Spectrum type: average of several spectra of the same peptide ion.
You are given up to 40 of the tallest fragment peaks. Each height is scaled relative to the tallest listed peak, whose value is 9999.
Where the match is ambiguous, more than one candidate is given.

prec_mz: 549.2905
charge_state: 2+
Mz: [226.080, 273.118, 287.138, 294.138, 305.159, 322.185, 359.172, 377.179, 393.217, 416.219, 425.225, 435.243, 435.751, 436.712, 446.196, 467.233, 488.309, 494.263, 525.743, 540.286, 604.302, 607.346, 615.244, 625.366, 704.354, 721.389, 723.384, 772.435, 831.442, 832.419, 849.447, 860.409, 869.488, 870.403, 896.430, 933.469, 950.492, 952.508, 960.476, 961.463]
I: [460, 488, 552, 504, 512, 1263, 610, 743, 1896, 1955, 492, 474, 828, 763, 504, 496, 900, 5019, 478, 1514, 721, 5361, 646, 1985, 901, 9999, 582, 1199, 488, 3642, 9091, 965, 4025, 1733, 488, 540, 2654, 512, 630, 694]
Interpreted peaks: 322.185 [y2+]; 393.217 [y3+]; 494.263 [y4+]; 607.346 [y5+]; 721.389 [y6+]; 849.447 [y7+]; 425.225 [y7++]; 950.492 [y8+]; 377.179 [b3+]; 604.302 [b5+]; 305.159 [y2-NH3+]; 704.354 [y6-NH3+]; 831.442 [y7-H2O+]; 832.419 [y7-NH3+]; 416.219 [y7-H2O++]; 933.469 [y8-NH3+]; 467.233 [y8-NH3++]; 359.172 [b3-H2O+]; 540.286 [parent-H2O++]
Proposed sequence: FTQNLTAFR
Posterior probability: 0.99
Backbone bonds with an ion: 7 of 8

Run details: Origin (species): Zea mays. Fragmentation | CID.